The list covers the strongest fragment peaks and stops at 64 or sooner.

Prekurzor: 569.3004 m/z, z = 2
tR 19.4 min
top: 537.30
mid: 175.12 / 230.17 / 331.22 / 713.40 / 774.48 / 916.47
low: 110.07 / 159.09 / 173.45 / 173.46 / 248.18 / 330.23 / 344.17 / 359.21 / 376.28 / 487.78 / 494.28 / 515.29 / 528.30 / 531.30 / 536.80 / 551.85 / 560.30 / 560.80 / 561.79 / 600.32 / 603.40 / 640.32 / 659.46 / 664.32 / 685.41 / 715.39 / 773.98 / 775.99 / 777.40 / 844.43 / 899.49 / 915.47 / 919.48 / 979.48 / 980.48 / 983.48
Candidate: [+229.1629]-EM[+15.9949]TGIWR
Match confidence: 45%
Lower-ranked matches: [+229.1629]-EM[+15.9949]TGLWR [45%]
Measured neutral mass: 1136.586 Da
Identified fragments for the first candidate: imm. W (159.09), y1 (175.12), tag ion (230.17), a1 (331.22), y2-NH3 (344.17), b1 (359.21), y4 (531.30), precursor-CH4SO 2+ (537.30), precursor-H2O 2+ (560.30), precursor-H2O 2+ M+1 (560.80), b4-CH4SO (600.32), b4 (664.32), b5-CH4SO (713.40), y6-CH4SO (715.39), b5 (777.40), b6-CH4SO (899.49)

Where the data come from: Organism: Homo sapiens. Sample details: material: sperm from semen; clinical group: normal. Proteolysis: trypsin. The mass spectrometer used was Orbitrap Fusion, with HCD as the fragmentation method.